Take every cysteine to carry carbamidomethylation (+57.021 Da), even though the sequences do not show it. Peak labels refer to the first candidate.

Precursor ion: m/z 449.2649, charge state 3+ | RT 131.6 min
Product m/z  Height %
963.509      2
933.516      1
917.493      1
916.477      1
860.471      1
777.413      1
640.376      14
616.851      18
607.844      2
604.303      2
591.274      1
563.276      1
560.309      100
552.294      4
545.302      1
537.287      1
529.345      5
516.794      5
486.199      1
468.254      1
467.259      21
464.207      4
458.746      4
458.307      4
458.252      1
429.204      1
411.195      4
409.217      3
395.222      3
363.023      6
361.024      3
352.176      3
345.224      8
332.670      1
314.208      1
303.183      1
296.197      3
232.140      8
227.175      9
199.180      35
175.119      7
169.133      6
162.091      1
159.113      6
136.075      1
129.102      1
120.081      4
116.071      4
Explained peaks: 175.119 (y1) | 199.180 (a2) | 227.175 (b2) | 232.140 (y2) | 296.197 (b3-18) | 314.208 (b3) | 345.224 (y3) | 458.252 (y9-18^2+) | 458.307 (y4) | 458.746 (y9-17^2+) | 467.259 (y9^2+) | 516.794 (y10^2+) | 529.345 (y5) | 560.309 (y11^2+) | 607.844 (y12-18^2+) | 616.851 (y12^2+) | 916.477 (y9-17) | 933.516 (y9)
Suggested sequence: LISVPVGEALIGR with a sodium ion in place of a proton (+21.982 Da); the site is not settled, 0.90
From protein: ATP synthase subunit alpha (atpA, B9L7Y5)

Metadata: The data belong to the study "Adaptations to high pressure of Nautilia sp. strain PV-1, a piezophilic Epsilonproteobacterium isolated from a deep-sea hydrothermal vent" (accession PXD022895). Sample organism: Nautilia sp. PV-1. The study examines how hydrostatic pressure affects protein expression in a piezophilic, thermophilic, chemolithoautotrophic deep-sea vent bacterium. Cells were grown in a high-pressure continuous culture at high pressure (20 MPa) and low pressure, and in low-pressure batch culture, and compared by label-free spectral-counting proteomics with two biological and two technical replicates. The sample: strain: PV-1; material: cells; genome: NZ_CP026530. Digestion was done with trypsin. The peptides were measured on Q Exactive HF.